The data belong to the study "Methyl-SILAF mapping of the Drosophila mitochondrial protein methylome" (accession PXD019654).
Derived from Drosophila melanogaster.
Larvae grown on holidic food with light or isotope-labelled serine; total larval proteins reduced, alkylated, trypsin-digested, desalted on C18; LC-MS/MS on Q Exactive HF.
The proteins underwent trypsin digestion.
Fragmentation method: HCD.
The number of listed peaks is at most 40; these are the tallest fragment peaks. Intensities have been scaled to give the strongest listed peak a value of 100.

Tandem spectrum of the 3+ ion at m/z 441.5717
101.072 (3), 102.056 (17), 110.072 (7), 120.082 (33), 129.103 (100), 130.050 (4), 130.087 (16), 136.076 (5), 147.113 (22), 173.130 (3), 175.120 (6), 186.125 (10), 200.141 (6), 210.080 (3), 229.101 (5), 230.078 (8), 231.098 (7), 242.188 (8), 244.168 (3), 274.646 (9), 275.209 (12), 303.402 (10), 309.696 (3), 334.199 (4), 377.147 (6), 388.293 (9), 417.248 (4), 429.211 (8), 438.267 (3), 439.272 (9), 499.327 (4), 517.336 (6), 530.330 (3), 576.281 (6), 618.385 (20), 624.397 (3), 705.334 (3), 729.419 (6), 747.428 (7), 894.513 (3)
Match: AKNDFETEIKK, probability 0.99
Mods: none
Molecular formula: C58H95N15O20
Calculated mass: 1321.6878 Da
Error: +4.1 ppm
Intensity explained: 70%
Cleavages seen: 8 of 10
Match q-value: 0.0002
Protein's organism: Drosophila melanogaster
Measured neutral mass: 1321.693 Da
Order taken from the database: A1-K2, N3-D4
Assignments: 102.056: immonium E | 120.082: immonium F | 129.103: y1-H2O | 130.087: y1-NH3 | 147.113: y1 | 200.141: b2 | 275.209: y2 | 309.696: y5++ | 377.147: internal-NDF | 388.293: y3 | 429.211: b4 | 499.327: y4-H2O | 517.336: y4 | 576.281: b5 | 618.385: y5 | 729.419: y6-H2O | 747.428: y6